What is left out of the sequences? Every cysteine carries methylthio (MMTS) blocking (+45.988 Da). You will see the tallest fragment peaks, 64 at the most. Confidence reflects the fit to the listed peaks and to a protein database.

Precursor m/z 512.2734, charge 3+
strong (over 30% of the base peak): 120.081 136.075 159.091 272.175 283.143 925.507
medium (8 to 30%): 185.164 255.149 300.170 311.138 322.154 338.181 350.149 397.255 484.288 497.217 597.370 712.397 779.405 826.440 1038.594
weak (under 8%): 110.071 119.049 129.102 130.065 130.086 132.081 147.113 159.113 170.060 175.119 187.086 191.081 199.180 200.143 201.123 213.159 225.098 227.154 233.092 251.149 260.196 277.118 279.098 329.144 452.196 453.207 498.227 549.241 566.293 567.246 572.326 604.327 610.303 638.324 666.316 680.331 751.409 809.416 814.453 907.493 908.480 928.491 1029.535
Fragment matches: 147.113: y1+ +K, 260.196: y2+ +L, 397.255: y3+ +H, 484.288: y4+ +S, 597.370: y5+ +L, 712.397: y6+ +D, 826.440: y7+ +N, 925.507: y8+ +V, 1038.594: y9+ +I, 311.138: b2+ +FY, 497.217: b3+ +W, 610.303: b4+ +I, 129.102: y1-H2O+, 130.086: y1-NH3+, 809.416: y7-NH3+, 907.493: y8-H2O+, 908.480: y8-NH3+, 604.327: y10-NH3++, 283.143: a2+, 185.164: internal IV-CO, 201.123: internal LS, 213.159: internal IV, 225.098: internal SH, 251.149: internal HL, 272.175: internal WI-CO, 300.170: internal WI, 322.154: internal YW-CO, 329.144: internal VND, 338.181: internal LSH, 350.149: internal YW, 453.207: internal DLSH, 110.071: H immonium, 120.081: F immonium, 136.075: Y immonium, 159.091: W immonium
Candidate: FYWIVNDLSHLK 99%
Theoretical neutral mass: 1533.7980 Da | Mass error: +0.2 ppm | Explained intensity: 83% | Bonds covered: 10 of 11 | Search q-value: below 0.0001 | Protein: Ferric/cupric reductase transmembrane component 1 (FRE1, P32791) | Precursor neutral mass: 1533.798 Da

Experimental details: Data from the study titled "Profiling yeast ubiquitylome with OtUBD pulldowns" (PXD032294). The sample derives from Saccharomyces cerevisiae. The sample: material: whole cell lysate, affinity pulldown eluate; medium: YPD; time: mid-exponential phase. The proteins were cleaved with trypsin. MS/MS acquired on Q Exactive.